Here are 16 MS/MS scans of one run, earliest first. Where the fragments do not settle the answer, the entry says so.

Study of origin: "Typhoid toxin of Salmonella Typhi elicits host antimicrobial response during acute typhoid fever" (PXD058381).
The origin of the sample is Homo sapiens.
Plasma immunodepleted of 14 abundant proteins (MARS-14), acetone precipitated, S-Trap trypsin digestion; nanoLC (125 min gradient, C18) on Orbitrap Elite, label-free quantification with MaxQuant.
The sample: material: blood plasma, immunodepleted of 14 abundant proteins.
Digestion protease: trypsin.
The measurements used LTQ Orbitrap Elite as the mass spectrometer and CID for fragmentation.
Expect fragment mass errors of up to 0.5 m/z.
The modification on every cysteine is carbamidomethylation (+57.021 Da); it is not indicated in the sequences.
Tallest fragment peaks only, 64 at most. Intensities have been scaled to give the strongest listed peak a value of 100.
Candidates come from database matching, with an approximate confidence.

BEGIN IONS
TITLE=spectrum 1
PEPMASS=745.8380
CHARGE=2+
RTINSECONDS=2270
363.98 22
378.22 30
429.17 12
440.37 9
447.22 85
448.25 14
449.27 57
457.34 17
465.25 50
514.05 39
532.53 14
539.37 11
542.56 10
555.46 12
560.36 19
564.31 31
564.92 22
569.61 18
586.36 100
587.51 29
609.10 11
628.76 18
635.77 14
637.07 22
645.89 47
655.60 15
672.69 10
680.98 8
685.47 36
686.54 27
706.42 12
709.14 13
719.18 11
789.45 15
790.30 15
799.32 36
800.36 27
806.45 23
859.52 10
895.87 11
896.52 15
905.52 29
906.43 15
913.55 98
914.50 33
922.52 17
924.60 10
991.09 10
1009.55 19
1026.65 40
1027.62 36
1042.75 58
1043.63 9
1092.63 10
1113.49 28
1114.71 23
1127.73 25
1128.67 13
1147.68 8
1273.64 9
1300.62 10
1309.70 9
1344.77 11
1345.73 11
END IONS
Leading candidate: (fo)-GDYTLNNVHACAK
Reliability: 90%
Chemical formula: C62H95N19O22S; Bonds covered: 11 of 12; Measured neutral mass: 1489.661 Da
Fragment assignments:
586.36  y5+
913.55  y8+
447.22  b4-H2O+
449.27  y4+
465.25  b4+
645.89  y11++
1026.65  y9+
514.05  y9++
685.47  y6+
799.32  y7+
914.50  y8+ isotope
564.31  y10++
378.22  y3+
587.51  y5+ isotope
905.52  b8+
1113.49  b10+
1127.73  y10+
806.45  b7+
560.36  b5-H2O+
1009.55  y9-NH3+
457.34  y8++
906.43  b8+ isotope
896.52  y8-NH3+
789.45  b7-NH3+
448.25  b4-H2O+ isotope
1128.67  y10+ isotope
1344.77  b12+
1345.73  b12+ isotope
1273.64  b11+

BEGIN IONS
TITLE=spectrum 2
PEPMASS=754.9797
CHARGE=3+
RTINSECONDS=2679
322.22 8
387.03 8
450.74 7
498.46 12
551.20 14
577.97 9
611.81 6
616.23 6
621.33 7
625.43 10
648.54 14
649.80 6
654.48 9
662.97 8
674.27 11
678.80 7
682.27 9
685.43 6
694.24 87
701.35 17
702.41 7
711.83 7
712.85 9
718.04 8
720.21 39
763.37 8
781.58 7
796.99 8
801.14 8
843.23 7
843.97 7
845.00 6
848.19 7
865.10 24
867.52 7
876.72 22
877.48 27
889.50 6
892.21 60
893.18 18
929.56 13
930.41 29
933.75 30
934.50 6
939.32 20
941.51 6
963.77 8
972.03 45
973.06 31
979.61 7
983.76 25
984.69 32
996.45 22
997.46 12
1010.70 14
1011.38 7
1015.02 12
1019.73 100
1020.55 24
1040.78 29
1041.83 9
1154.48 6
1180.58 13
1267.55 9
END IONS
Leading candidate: (fo)-KEDSCQLGYSAGPCMGMTSR
Reliability: 15%
Close rivals: KEDS(fo)CQLGYSAGPCMGMTSR (prob. 10%); K(fo)EDSCQLGYSAGPCMGMTSR (prob. 5%)
These differ only in where the modification sits.
Measured neutral mass: 2261.917 Da
Fragment assignments (top candidate):
996.45  y9+
939.32  y8+
551.20  y5+
997.46  y9+ isotope
625.43  b11-H2O++
1267.55  b11+
577.97  y11++
682.27  y6+
662.97  b12++
678.80  y13-H2O++
889.50  b7+
1154.48  y11+

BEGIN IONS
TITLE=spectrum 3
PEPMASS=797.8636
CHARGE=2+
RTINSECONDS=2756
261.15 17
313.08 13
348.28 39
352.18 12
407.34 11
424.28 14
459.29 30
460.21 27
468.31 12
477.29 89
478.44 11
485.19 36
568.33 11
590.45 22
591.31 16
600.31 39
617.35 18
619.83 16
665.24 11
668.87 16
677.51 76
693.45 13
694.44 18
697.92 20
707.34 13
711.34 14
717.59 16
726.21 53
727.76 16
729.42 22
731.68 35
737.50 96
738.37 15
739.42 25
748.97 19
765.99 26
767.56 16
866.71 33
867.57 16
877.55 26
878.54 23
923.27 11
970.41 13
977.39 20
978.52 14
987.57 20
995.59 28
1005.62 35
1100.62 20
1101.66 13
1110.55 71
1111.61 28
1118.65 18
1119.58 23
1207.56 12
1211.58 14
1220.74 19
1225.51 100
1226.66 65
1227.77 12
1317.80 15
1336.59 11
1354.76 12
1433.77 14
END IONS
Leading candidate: (fo)-VNKDDEEFIESNK
Reliability: 90%
Chemical formula: C67H103N17O28; Bonds covered: 10 of 12; Measured neutral mass: 1593.713 Da
Fragment assignments:
1225.51  y10+
737.50  y6+
477.29  y4+
677.51  y11++
1110.55  y9+
1226.66  y10+ isotope
348.28  y3+
600.31  b5+
485.19  b4+
1005.62  b8+
866.71  y7+
459.29  y4-H2O+
995.59  y8+
1111.61  y9+ isotope
590.45  y5+
729.42  b6+
1100.62  b9-H2O+
987.57  b8-H2O+
1118.65  b9+
261.15  y2+
867.57  y7+ isotope
738.37  y6+ isotope
711.34  b6-H2O+
1101.66  b9-H2O+ isotope
1207.56  y10-H2O+
468.31  b4-NH3+
478.44  y4+ isotope

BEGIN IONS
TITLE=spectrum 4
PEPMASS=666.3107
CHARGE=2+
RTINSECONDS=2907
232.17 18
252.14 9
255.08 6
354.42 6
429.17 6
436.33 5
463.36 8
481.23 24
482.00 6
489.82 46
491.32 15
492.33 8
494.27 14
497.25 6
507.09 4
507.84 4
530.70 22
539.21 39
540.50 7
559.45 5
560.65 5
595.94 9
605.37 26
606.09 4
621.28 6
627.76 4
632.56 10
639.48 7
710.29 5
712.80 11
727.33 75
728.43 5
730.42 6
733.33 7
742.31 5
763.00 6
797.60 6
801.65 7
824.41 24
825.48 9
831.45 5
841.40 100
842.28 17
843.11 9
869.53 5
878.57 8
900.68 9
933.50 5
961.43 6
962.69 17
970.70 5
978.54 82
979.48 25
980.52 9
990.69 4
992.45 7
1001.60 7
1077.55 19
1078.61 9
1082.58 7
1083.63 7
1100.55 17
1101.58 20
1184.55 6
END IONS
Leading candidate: (fo)-LIVHNGYCDGR
Reliability: 85%
Chemical formula: C56H86N18O18S; Bonds covered: 7 of 10; Measured neutral mass: 1330.607 Da
Fragment assignments:
841.40  y7+
978.54  y8+
727.33  y6+
489.82  y8++
539.21  y9++
605.37  b5+
979.48  y8+ isotope
824.41  y7-NH3+
1077.55  y9+
232.17  y2+
842.28  y7+ isotope
1100.55  b9+
491.32  b4+
1078.61  y9+ isotope
595.94  y10++
825.48  b7+
463.36  a4+
1083.63  b9-NH3+
1082.58  b9-H2O+
255.08  b2+
354.42  b3+
961.43  y8-NH3+
710.29  y6-NH3+
728.43  y6+ isotope

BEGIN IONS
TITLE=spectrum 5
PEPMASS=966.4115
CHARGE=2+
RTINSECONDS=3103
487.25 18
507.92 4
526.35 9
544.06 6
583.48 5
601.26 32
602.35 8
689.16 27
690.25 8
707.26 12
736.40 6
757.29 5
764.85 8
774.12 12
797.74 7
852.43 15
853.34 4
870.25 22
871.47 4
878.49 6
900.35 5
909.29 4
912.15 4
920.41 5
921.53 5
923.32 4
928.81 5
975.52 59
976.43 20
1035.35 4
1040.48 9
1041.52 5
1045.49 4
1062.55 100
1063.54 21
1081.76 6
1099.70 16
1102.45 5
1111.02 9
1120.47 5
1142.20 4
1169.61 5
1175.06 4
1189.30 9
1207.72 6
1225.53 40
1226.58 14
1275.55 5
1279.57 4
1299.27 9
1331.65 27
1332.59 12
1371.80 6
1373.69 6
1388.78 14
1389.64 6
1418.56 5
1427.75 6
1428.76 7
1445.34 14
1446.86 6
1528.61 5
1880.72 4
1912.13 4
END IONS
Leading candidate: (fo)-NNEGTYYSPNYNPQSR
Reliability: 80%
Measured neutral mass: 1930.808 Da
Fragment assignments:
1062.55  y9+
975.52  y8+
1225.53  y10+
601.26  y5+
689.16  b6-H2O+
1331.65  b11+
870.25  b7+
1063.54  y9+ isotope
976.43  y8+ isotope
487.25  y4+
852.43  b7-H2O+
1226.58  y10+ isotope
1445.34  b12+
1388.78  y11+
1332.59  b11+ isotope
774.12  y13++
707.26  b6+
526.35  b5-H2O+
764.85  y13-H2O++
602.35  y5+ isotope
544.06  b5+
1207.72  y10-H2O+
1389.64  y11+ isotope
878.49  y7+
1528.61  y13-H2O+
1045.49  y9-NH3+

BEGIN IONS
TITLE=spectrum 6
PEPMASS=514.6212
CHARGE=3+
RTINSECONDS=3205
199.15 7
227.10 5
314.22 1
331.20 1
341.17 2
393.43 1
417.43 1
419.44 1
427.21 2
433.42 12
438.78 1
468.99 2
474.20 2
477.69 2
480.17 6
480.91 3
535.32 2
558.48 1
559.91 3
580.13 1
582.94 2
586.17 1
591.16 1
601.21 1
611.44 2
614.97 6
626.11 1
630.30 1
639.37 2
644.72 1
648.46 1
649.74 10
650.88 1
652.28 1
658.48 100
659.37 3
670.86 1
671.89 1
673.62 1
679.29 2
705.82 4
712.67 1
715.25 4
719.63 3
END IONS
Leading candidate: ILDKVGINYWLAH
Reliability: 75%
Measured neutral mass: 1540.842 Da
Fragment assignments:
658.48  y11++ or b11++
433.42  y11-H2O+++
199.15  a2+
715.25  y12++

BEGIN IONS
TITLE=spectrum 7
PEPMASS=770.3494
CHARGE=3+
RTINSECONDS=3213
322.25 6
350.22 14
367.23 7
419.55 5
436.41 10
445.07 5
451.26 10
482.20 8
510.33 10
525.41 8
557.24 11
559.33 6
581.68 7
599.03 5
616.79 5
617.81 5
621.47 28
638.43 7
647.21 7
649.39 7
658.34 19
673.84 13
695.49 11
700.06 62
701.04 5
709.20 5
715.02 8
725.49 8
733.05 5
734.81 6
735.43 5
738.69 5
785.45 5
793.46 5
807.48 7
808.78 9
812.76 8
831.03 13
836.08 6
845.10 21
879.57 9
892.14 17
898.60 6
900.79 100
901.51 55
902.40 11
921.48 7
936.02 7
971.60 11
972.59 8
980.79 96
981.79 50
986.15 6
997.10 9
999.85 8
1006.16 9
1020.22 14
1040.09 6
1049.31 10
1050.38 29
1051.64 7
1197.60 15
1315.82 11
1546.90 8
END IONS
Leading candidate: (fo)-AIHCPRPHDFENGEYWPR
Reliability: 85%
Chemical formula: C103H141N31O29S; Bonds covered: 10 of 17; Measured neutral mass: 2308.026 Da
Fragment assignments:
900.79  y14++
980.79  y15++
700.06  y16+++
1050.38  y8+
621.47  y4+
845.10  b14++
1197.60  y9+
350.22  b3+
557.24  b9++
971.60  y15-H2O++
510.33  b4+
1049.31  y16++
725.49  y11++
1546.90  y12+
921.48  y7+
807.48  y6+
1040.09  y16-H2O++
322.25  a3+
836.08  b14-H2O++
735.43  a6+

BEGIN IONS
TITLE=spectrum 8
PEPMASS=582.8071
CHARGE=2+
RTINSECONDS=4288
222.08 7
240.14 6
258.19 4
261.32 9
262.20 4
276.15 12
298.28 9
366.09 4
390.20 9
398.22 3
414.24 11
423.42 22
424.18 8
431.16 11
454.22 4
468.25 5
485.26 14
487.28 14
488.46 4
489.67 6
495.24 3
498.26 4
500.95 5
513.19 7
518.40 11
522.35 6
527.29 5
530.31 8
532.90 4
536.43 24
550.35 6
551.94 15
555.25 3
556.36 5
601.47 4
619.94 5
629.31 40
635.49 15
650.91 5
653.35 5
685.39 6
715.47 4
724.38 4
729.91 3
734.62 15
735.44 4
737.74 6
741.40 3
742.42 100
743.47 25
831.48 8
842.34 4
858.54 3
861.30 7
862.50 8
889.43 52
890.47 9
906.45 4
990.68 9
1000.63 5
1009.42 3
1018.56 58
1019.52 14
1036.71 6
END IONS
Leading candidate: (fo)-MRDVVLFEK
Reliability: 85%
Chemical formula: C52H85N13O15S; Bonds covered: 6 of 8; Measured neutral mass: 1163.600 Da
Fragment assignments:
742.42  b6+
1018.56  b8+
889.43  b7+
629.31  b5+
743.47  b6+ isotope
536.43  y4+
423.42  y3+
734.62  y6+
635.49  y5+
1019.52  b8+ isotope
276.15  y2+
431.16  b3+
518.40  y4-H2O+
414.24  b3-NH3+
890.47  b7+ isotope
298.28  b2-H2O+
530.31  b4+
831.48  y7-H2O+
513.19  b4-NH3+
1000.63  b8-H2O+
724.38  b6-H2O+
735.44  y6+ isotope
258.19  y2-H2O+

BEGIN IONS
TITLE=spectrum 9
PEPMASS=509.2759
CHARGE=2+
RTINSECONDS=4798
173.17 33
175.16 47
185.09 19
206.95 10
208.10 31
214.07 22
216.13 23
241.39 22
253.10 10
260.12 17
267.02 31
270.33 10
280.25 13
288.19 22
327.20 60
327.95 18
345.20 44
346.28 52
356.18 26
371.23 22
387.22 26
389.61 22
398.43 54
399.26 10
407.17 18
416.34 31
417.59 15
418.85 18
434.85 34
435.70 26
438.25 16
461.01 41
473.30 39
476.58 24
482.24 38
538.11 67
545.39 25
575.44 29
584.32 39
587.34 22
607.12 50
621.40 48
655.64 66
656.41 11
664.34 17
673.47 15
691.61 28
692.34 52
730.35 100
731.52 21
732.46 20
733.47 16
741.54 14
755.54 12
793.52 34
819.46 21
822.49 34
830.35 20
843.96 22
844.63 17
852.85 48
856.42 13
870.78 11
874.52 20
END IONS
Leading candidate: (fo)-VAAGAFQGLR
Reliability: 90%
Chemical formula: C45H72N14O13; Bonds covered: 6 of 9; Measured neutral mass: 1016.537 Da
Fragment assignments:
730.35  b8+
327.20  b4+
346.28  y6++
175.16  y1+
345.20  y3+
473.30  y4+
545.39  b6+
288.19  y2+
731.52  b8+ isotope
819.46  y8+

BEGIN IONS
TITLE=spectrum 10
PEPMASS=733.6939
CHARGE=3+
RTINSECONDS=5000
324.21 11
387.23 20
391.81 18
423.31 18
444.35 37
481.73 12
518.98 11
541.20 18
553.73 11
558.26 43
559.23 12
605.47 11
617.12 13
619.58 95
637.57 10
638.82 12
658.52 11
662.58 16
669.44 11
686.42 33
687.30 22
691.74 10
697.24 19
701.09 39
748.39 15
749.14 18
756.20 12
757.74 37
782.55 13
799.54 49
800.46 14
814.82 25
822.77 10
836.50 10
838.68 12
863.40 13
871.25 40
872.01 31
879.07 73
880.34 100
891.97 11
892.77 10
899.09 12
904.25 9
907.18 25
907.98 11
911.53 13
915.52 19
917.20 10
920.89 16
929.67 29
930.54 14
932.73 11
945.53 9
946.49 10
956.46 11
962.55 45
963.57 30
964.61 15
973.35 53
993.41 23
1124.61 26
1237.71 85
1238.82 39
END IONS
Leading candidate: (fo)-LISVDTEHSNIYLQNGPDR
Reliability: 70%
Close rivals: LIS(fo)VDTEHSNIYLQNGPDR (prob. 5%)
These differ only in where the modification sits.
Measured neutral mass: 2198.060 Da
Fragment assignments (top candidate):
880.34  y15++
619.58  b11++
1237.71  b11+
973.35  y17++
799.54  y7+
962.55  y8+
558.26  y5+
701.09  b12++
1238.82  b11+ isotope
757.74  b13++
444.35  y4+
686.42  y6+
963.57  y8+ isotope
929.67  y16++
1124.61  b10+
907.18  b16++
387.23  y3+
423.31  b4-H2O+
800.46  y7+ isotope
559.23  y5+ isotope
638.82  y11++
822.77  y14++
945.53  y8-NH3+

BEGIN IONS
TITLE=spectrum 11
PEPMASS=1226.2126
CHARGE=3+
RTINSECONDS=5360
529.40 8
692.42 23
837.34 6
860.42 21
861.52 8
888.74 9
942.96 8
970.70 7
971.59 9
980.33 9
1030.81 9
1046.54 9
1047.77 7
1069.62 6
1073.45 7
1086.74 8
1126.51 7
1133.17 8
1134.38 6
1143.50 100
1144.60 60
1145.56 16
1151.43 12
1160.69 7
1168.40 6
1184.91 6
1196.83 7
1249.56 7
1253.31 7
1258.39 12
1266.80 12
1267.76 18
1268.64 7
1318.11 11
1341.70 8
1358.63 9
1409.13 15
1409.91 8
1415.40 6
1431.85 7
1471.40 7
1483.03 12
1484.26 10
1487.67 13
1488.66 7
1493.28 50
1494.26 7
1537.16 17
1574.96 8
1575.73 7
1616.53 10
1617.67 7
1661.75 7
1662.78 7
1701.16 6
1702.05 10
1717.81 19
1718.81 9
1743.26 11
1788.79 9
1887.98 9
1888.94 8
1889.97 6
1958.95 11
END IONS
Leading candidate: ADDKVYPGEQYTYMLLATEEQSPGEGDGN(-nh3)CVTR
Reliability: 35%
Measured neutral mass: 3675.616 Da
Fragment assignments:
1493.28  y27++
692.42  b6+
1409.13  b25++
1258.39  b22-H2O++
1958.95  b17+
980.33  b17++
1887.98  b16+
1030.81  b18++
1888.94  b16+ isotope
529.40  b5+
1574.96  y28++
1341.70  y13-H2O+
942.96  y18-H2O++
1249.56  b11-NH3+
1661.75  b14+
1126.51  y11-H2O+
1662.78  b14+ isotope
1701.16  b31++

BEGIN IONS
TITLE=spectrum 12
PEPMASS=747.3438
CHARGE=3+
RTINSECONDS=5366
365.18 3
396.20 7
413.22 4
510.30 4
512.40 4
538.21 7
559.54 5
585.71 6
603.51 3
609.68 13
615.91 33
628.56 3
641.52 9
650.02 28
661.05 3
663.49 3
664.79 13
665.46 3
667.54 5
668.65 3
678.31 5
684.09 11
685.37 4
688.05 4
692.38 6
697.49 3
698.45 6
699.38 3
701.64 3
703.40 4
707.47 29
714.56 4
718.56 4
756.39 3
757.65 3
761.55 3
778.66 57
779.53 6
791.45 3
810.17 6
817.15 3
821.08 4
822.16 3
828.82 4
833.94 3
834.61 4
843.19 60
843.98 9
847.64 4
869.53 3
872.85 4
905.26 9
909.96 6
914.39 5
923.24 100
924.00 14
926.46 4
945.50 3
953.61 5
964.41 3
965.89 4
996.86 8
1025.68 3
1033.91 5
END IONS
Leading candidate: (fo)-YGFCEAADQFHVLDEVRR
Reliability: 90%
Chemical formula: C98H142N28O31S; Bonds covered: 7 of 17; Measured neutral mass: 2239.010 Da
Fragment assignments:
923.24  y15++
843.19  y14++
778.66  y13++
615.91  y15+++
707.47  y11++
650.02  y10++
664.79  y16+++
609.68  b10++ or y15-H2O+++
396.20  b3+
685.37  b5+
756.39  b6+

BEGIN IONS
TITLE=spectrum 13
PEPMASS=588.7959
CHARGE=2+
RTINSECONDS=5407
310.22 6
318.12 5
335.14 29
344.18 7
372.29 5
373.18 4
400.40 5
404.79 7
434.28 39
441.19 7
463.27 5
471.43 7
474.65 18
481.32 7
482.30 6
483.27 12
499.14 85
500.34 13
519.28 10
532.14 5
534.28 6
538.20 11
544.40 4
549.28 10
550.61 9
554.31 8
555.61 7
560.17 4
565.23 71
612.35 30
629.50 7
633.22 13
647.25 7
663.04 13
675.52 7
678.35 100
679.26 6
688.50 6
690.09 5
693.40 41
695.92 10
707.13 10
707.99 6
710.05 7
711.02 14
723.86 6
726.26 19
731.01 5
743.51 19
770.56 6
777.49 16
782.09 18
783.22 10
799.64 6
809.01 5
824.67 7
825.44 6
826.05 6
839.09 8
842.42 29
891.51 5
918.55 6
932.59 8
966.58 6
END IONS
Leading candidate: (fo)-SLGNVIMVCR
Reliability: 85%
Close rivals: S(fo)LGNVIMVCR (prob. 5%)
These differ only in where the modification sits.
Chemical formula: C48H85N15O15S2; Bonds covered: 7 of 9; Measured neutral mass: 1175.577 Da
Fragment assignments (top candidate):
678.35  y5+
499.14  b5+
565.23  y4+
434.28  y3+
612.35  b6+
842.42  b8+
335.14  y2+
743.51  b7+
726.26  b7-NH3+
474.65  y8++
777.49  y6+
500.34  b5+ isotope
481.32  b5-H2O+
679.26  y5+ isotope
318.12  y2-NH3+
372.29  a4+
891.51  y7+

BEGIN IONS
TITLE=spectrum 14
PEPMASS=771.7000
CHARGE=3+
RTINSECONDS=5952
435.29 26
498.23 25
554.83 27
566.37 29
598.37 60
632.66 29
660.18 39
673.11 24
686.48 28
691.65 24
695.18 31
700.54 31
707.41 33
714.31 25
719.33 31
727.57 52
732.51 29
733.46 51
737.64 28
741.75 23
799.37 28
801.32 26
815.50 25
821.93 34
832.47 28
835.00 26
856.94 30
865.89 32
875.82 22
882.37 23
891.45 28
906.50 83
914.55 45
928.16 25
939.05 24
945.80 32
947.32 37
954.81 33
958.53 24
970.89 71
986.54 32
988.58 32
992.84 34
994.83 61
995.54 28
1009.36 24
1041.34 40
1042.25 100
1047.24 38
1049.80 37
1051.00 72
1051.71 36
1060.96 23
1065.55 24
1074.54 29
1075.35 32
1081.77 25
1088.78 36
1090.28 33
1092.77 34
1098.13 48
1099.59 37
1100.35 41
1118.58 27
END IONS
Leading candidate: IVEGSDAEIGM(ox)SPW(diox)QVMLFR
Reliability: 80%
Close rivals: IVEGSDAEIGM(ox)SPWQVM(diox)LFR (prob. 10%)
These differ only in where the modification sits.
Measured neutral mass: 2312.078 Da
Fragment assignments (top candidate):
1051.00  y18++
914.55  y15++ or b9+
986.54  y17++
700.54  y11++
856.94  y14++
566.37  y4+
1118.58  b11+
554.83  y8++
801.32  b8+
435.29  y3+
1060.96  b19-H2O++

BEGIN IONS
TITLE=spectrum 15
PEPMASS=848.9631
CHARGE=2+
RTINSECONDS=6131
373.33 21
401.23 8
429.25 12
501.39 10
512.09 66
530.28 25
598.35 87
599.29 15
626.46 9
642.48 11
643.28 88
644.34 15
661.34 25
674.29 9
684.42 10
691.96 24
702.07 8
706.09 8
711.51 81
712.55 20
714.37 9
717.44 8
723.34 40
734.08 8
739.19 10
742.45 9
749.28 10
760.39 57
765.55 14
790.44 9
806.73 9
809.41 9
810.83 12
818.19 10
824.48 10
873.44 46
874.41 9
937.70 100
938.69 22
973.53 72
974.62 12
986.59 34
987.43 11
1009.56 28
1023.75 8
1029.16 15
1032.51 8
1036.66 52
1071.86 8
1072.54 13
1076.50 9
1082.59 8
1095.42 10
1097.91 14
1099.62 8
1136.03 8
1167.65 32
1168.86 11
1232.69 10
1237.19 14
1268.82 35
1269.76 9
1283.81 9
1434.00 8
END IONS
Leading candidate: (fo)-GDDITMVLILPKPEK
Reliability: 85%
Chemical formula: C76H129N17O24S; Bonds covered: 11 of 14; Measured neutral mass: 1695.912 Da
Fragment assignments:
937.70  y8+
643.28  b6-H2O+
598.35  y5+
711.51  y6+
760.39  b7+
1036.66  y9+
873.44  b8+
1268.82  y11+
986.59  b9+
1167.65  y10+
661.34  b6+
530.28  b5+
938.69  y8+ isotope
373.33  y3+
712.55  y6+ isotope
599.29  y5+ isotope
644.34  b6-H2O+ isotope
429.25  b4+
987.43  b9+ isotope
501.39  y4+
749.28  y13++
824.48  y7+
1269.76  y11+ isotope
874.41  b8+ isotope
742.45  b7-H2O+
806.73  y14++
401.23  a4+
1099.62  b10+
1082.59  b10-NH3+

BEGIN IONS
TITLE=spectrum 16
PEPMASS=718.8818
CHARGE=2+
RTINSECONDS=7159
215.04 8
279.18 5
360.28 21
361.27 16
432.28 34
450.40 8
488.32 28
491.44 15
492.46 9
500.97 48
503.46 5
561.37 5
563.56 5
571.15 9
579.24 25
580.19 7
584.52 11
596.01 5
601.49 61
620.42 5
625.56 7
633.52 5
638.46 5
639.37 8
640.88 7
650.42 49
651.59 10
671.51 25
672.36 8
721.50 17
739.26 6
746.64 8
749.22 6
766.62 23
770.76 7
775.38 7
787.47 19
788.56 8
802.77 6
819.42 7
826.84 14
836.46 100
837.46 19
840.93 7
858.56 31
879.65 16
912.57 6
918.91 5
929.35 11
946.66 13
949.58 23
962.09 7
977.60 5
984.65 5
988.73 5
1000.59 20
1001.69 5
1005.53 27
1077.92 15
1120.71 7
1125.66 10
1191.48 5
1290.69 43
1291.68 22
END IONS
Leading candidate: (fo)-AFIQLWAFDAVK
Reliability: 90%
Chemical formula: C71H101N15O17; Bonds covered: 9 of 11; Measured neutral mass: 1435.749 Da
Fragment assignments:
836.46  y7+
601.49  b5+
650.42  y6+
1290.69  b11+
432.28  y4+
858.56  b7+
488.32  b4+
1005.53  b8+
579.24  y5+
949.58  y8+
1291.68  b11+ isotope
360.28  b3+
787.47  b6+
837.46  y7+ isotope
651.59  y6+ isotope
788.56  b6+ isotope
580.19  y5+ isotope
819.42  y7-NH3+
1120.71  b9+
633.52  y6-NH3+
596.01  y10++
977.60  a8+
561.37  y5-H2O+